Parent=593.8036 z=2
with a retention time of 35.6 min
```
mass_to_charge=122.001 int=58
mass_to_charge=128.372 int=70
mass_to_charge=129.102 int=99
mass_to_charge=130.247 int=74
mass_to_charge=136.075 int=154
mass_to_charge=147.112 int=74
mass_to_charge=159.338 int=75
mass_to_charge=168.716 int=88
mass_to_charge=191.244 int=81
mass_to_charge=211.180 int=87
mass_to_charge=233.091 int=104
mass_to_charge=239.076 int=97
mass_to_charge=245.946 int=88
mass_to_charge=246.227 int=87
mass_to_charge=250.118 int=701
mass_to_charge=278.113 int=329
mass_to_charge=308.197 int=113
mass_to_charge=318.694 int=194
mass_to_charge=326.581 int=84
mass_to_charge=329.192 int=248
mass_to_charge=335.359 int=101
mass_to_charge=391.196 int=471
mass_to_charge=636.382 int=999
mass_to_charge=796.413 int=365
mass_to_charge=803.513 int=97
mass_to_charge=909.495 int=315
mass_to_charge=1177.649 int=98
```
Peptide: NYLC(+57.02)PPIPGR
Match confidence: 0.90
Modifications: carbamidomethylation on C4
Molecular formula: C53H83N15O14S
Calculated mass: 1185.5965 Da
Precursor error: -3.2 ppm
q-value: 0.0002
Protein: Ribosomal RNA large subunit methyltransferase F (rlmF, A5FHX5)
Position in protein: 78-87
Species: Flavobacterium johnsoniae
Observed mass: 1185.593 Da
Peak assignments: 136.075 [Y immonium] | 250.118 [a2] | 278.113 [b2] | 308.197 [internal PPI] | 318.694 [y6++] | 329.192 [y3] | 391.196 [b3] | 636.382 [y6] | 796.413 [y7] | 909.495 [y8]

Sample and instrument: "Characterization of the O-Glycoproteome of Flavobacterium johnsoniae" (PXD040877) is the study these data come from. Organism of origin: Flavobacterium johnsoniae UW101. Sample conditions: strain: UW101; extract: SDS-PAGE gel bands, trypsin digest. Cleavage enzyme: trypsin. Recorded on Orbitrap Fusion Lumos.